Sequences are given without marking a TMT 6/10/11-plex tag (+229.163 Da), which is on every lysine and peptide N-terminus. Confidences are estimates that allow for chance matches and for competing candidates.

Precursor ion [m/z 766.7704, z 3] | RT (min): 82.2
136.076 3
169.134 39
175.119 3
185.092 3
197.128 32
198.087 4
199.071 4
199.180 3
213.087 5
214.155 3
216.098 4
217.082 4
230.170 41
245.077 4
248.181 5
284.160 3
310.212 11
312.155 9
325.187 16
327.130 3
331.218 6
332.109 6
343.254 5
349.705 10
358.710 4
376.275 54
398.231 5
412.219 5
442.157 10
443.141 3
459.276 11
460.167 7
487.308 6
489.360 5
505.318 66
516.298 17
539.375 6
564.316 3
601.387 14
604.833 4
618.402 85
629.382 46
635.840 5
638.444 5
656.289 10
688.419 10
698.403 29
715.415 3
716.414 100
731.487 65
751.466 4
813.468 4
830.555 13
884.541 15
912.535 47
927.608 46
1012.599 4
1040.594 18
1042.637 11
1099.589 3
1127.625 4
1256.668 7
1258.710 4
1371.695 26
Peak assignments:
y1 +K 376.275
y2 +E 505.318
y3 +I 618.402
y4 +I 731.487
y5 +V 830.555
y6 +P 927.608
y7 +D 1042.637
y9 +SE 1258.710
b1 +T 331.218
b2 +Q 459.276
b3 +G 516.298
b4 +L 629.382
b5 +S 716.414
b6 +P 813.468
b7 +V 912.535
b8 +Q 1040.594
b9 +S 1127.625
b10 +E 1256.668
b11 +D 1371.695
y2-H2O 487.308
b5-H2O 698.403
a4 601.387
a5 688.419
a7 884.541
a8 1012.599
internal-PV-CO 169.134
internal-SP 185.092
internal-PV 197.128
internal-QS-H2O 198.087
internal-SE-H2O 199.071
internal-DP 213.087
internal-QS 216.098
internal-SE 217.082
internal-ED 245.077
internal-SPV 284.160
internal-PVI 310.212
internal-DPV 312.155
internal-PVQ 325.187
internal-SED 332.109
internal-SPVQ 412.219
internal-QSED 460.167
internal-PVQSED 656.289
tag ion 230.170
ID: TQGLSPVQSEDPVIIEK [very strong, 99%]
PTMs: only the fixed ones
Molecular formula: C96[13C]8H174N22[15N]2O33
Monoisotopic mass: 2297.2884 Da
Mass error: +0.4 ppm
From protein: Ethanolamine kinase (eas, P54352)
Protein's organism: Drosophila melanogaster

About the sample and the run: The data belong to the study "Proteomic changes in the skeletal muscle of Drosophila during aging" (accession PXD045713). The sample derives from Drosophila melanogaster. Sample details: run type: fraction series; strain: w1118; material: thorax (skeletal muscle), male; mixed conditions: age 1 week and 8 weeks; fraction: 12. Digestion was done with trypsin. These are HCD spectra acquired on Orbitrap Fusion.